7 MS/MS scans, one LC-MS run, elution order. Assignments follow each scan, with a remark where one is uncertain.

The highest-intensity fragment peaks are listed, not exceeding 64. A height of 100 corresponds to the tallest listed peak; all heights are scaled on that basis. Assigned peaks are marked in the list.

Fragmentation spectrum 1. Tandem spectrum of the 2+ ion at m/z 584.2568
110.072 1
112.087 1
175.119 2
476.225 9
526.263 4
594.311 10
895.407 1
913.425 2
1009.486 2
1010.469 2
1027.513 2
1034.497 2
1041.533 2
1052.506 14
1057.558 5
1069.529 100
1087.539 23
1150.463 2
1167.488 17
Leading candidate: no confident match

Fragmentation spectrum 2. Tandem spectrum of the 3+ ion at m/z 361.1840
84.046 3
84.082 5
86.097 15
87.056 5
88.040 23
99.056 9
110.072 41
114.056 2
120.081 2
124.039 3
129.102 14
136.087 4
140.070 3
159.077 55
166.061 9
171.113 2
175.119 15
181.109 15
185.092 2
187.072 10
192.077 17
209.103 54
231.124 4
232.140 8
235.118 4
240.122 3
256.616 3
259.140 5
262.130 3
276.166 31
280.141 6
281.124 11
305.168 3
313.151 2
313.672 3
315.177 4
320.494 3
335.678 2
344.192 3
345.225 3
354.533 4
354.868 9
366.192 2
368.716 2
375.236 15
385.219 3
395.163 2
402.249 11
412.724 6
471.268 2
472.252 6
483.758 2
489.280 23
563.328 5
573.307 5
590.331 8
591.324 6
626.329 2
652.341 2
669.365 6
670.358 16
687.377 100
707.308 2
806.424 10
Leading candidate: no peptide assigned

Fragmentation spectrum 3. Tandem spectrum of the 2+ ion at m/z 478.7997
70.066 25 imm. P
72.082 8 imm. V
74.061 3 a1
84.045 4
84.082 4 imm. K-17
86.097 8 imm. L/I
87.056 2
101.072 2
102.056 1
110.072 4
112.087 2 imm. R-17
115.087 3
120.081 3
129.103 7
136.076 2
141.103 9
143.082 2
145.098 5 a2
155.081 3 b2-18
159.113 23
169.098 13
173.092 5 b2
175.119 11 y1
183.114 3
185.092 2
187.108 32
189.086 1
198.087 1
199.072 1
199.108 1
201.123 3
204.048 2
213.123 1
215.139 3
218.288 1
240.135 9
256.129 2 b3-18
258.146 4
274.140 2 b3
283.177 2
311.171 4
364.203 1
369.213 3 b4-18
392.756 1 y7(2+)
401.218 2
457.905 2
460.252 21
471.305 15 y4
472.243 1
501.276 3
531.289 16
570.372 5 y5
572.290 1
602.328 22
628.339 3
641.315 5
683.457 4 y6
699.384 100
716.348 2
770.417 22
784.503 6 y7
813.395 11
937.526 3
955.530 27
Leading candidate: TATLVPAKR
Est. probability: 85%
Close rivals: other [15%]
Theoretical neutral mass: 955.5815 Da | Error: +3.5 ppm | Protein's organism: Homo sapiens

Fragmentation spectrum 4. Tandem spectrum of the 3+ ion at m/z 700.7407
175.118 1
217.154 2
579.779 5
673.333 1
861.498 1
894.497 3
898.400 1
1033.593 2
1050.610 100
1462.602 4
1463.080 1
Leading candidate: no confident match

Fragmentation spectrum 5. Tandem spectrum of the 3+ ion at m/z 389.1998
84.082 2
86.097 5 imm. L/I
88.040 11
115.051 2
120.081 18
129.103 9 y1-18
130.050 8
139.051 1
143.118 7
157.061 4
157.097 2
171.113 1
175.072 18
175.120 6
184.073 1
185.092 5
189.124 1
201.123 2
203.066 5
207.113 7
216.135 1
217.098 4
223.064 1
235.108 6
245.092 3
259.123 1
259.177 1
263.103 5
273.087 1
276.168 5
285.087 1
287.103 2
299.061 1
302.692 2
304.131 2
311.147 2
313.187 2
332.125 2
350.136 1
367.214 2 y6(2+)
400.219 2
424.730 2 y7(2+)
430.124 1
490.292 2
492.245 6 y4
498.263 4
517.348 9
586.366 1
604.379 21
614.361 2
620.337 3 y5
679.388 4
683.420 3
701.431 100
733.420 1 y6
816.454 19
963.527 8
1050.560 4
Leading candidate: STEDLKECLK
Est. probability: 60%
Close rivals: other [40%]

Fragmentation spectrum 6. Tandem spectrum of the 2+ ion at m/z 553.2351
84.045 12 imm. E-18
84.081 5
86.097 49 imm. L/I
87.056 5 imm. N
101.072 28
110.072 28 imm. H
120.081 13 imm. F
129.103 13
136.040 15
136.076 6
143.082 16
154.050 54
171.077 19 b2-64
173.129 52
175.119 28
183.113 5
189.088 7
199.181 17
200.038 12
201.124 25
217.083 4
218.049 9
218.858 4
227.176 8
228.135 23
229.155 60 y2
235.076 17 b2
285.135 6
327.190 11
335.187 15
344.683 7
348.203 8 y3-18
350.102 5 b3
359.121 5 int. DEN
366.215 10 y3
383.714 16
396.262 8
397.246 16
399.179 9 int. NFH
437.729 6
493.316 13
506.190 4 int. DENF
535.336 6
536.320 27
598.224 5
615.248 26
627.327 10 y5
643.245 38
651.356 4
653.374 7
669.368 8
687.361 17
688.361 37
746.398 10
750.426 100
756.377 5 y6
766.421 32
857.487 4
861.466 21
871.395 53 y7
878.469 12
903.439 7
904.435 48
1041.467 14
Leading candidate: SM[Oxidation]DENFHPL
Est. probability: 80%
Close rivals: other [20%]

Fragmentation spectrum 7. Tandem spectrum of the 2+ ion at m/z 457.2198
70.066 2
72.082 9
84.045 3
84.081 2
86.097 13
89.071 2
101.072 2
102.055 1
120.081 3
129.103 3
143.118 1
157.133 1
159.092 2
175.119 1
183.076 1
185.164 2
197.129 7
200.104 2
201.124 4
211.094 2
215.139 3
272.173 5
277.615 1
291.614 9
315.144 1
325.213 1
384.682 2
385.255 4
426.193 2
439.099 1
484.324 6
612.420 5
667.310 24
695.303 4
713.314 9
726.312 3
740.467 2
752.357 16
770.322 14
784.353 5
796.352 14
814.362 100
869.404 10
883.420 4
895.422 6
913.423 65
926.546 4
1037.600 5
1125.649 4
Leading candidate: unknown

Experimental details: Sample from Homo sapiens. No digest: the peptides were measured without adding a protease. Acquisition instrument: orbitrap.